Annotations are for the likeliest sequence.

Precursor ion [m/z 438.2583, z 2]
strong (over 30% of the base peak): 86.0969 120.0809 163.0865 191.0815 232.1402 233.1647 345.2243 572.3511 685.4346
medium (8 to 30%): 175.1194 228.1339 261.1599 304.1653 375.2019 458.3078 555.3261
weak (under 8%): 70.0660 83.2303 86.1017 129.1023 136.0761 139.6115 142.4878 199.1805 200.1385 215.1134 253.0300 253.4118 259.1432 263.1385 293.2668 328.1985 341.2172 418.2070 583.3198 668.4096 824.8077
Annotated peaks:
ion	m/z
imm L/I	86.0969
imm F	120.0809
a1	163.0865
y1	175.1194
b1	191.0815
int. LN-CO	200.1385
y2-NH3	215.1134
int. LN	228.1339
y2	232.1402
b2	304.1653
y3-NH3	328.1985
int. LNL	341.2172
y3	345.2243
b3	418.2070
y4	458.3078
y5-NH3	555.3261
y5	572.3511
y6-NH3	668.4096
y6	685.4346
Hits:
1) (+43.01)-FLNLIGR (prob. 90%)
Modified residues: carbamylation on the N-terminus
Theoretical neutral mass: 874.5025 Da
Intensity explained: 87%
Bonds covered: 6 of 6
Taxon: Nematostella vectensis
Measured neutral mass: 874.502 Da
Residues the ladder does not order: none

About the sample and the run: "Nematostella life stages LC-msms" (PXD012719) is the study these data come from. Species: Nematostella vectensis. Enzyme: trypsin. The instrument in this experiment was Q Exactive. Fragments with a clear isotope pattern were recalculated as singly charged ions.